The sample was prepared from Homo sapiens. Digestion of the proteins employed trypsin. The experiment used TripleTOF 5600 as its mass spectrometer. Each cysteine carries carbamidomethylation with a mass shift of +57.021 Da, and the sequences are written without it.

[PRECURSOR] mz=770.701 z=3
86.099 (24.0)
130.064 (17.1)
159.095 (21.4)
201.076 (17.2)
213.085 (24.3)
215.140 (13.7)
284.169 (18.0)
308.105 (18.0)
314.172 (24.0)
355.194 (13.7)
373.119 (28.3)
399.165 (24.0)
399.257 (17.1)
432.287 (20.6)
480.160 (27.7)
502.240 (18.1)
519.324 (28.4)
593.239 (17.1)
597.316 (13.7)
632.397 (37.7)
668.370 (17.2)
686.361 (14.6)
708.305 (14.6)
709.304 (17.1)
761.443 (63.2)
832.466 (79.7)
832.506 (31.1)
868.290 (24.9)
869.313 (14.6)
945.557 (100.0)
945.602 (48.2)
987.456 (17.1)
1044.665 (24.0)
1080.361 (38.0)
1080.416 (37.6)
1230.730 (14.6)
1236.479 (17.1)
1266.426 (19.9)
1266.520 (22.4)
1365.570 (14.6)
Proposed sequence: FCGDLDCPDWVLAEISTLAK (near certain)
Mods: only the fixed ones | Molecular formula: C102H156N24O33S2 | Theoretical neutral mass: 2309.0708 Da | Intensity explained: 58% | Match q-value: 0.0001 | Species: Homo sapiens | Stretches of unproven order: F1-C2, G3-D4, D6-C7, P8-D9, W10-V11, T17-K20
Labelled peaks:
* 432.287 = y4+
* 519.324 = y5+
* 632.397 = y6+
* 761.443 = y7+
* 832.466 = y8+
* 945.557 = y9+
* 1230.730 = y11+
* 308.105 = b2+
* 480.160 = b4+
* 593.239 = b5+
* 868.290 = b7+
* 1080.361 = b9+
* 213.085 = int. PD
* 215.140 = int. TL
* 314.172 = int. LAE
* 373.119 = int. DCP
* 399.165 = int. PDW
* 86.099 = imm(L/I)